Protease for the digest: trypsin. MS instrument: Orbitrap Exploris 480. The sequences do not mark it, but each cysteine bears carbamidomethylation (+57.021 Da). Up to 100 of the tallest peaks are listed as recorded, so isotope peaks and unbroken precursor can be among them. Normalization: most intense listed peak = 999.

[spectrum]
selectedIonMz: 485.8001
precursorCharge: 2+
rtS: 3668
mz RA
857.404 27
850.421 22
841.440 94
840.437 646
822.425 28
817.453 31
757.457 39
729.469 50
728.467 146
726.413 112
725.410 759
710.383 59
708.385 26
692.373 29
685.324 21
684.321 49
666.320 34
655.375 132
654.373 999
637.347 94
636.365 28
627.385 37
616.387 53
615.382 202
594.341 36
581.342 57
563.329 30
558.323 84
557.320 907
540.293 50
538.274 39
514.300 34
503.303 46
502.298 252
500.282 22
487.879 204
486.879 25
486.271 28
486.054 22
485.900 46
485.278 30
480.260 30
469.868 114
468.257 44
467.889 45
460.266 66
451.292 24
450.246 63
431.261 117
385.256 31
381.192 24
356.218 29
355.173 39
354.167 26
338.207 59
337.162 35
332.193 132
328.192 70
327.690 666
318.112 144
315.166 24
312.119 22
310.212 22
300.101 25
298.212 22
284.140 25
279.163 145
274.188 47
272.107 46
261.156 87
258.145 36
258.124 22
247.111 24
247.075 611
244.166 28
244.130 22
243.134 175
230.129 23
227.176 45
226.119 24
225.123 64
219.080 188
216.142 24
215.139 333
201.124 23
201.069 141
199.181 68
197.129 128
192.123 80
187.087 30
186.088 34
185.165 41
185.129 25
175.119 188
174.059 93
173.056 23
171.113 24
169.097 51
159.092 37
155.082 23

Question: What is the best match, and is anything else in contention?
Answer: ELLLAVANK
Conf.: 99%

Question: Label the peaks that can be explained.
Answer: 261.156 = y2, 332.193 = y3, 431.261 = y4, 502.298 = y5, 615.382 = y6, 728.467 = y7, 243.134 = b2, 356.218 = b3, 244.130 = y2-17, 315.166 = y3-17, 225.123 = b2-18, 338.207 = b3-18, 451.292 = b4-18, 215.139 = a2, 216.142 = a2 iso1, 503.303 = y5 iso1, 616.387 = y6 iso1, 729.469 = y7 iso1
Apparently also in the isolation window: MDAPPWVR, charge 2, m/z 486.24; its peaks: 175.119 = y1, 247.075 = b2, 274.188 = y2, 318.112 = b3, 460.266 = y3, 557.320 = y4, 654.373 = y5, 725.410 = y6, 840.437 = y7